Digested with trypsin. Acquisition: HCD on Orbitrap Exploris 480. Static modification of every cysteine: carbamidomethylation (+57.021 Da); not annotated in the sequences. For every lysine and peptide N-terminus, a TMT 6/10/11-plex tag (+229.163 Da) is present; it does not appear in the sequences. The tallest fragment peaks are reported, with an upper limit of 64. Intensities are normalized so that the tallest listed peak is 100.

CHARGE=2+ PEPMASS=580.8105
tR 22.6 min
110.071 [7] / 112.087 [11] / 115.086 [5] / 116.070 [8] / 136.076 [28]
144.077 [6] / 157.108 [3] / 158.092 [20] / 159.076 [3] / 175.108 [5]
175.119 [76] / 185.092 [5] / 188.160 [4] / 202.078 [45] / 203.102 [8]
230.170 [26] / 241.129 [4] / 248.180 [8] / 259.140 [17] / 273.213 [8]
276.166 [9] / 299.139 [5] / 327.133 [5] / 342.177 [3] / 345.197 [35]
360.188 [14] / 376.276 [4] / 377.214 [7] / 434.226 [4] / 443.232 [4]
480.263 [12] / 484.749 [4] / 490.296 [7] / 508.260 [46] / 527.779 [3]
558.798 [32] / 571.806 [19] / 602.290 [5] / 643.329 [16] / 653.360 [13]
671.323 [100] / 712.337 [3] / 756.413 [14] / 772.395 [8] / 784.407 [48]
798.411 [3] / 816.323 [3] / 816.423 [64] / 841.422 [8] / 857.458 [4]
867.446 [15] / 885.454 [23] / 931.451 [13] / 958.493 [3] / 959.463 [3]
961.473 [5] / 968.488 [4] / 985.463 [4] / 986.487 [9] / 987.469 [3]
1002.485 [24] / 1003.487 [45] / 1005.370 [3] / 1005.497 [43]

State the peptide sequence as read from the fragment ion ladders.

From precursor m/z 580.8105 and charge 2+, the neutral mass comes to 1159.606 Da.

The y ions, taken from the C-terminus, build up from water plus a proton (19.018):
y1 175.119: +156.101 = R
y2 276.166: +101.047 = T
y3 377.214: +101.048 = T
y4 490.296: +113.082 = L/I
y5 653.360: +163.064 = Y
y6 816.423: +163.063 = Y
Between the last y ion and the whole peptide (MH+): 344.19 = D with the terminal +229.16

In the b series, reading runs from the N-terminus and begins at a proton (1.007):
b1 345.197: +344.190 = D with the terminal +229.16
b2 508.260: +163.063 = Y
b3 671.323: +163.063 = Y
b4 784.407: +113.084 = L/I
b5 885.454: +101.047 = T
Going from the last b ion to the whole peptide (MH+ minus water): 257.15 = a gap, perhaps R + T

The matched peptide is DYYITTR, calculated mass 1159.608 Da. Caveat: nothing in these steps tells L from I.

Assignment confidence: 0.99
Fragment matches:
immonium R-NH3: 112.087
immonium Y: 136.076
y1-H2O: 157.108
y1-NH3: 158.092
internal-TT-CO: 175.108
y1: 175.119
internal-TT-H2O: 185.092
internal-TT: 203.102
cleaved tag: 230.170
y2-NH3: 259.140
y2: 276.166
internal-YY-CO: 299.139
internal-YY: 327.133
b1: 345.197
y3-NH3: 360.188
y3: 377.214
a2: 480.263
y4: 490.296
b2: 508.260
p-H2O++: 571.806
a3: 643.329
y5: 653.360
b3: 671.323
a4: 756.413
b4: 784.407
y6-H2O: 798.411
y6: 816.423
a5: 857.458
b5-H2O: 867.446
b5: 885.454
b6-H2O: 968.488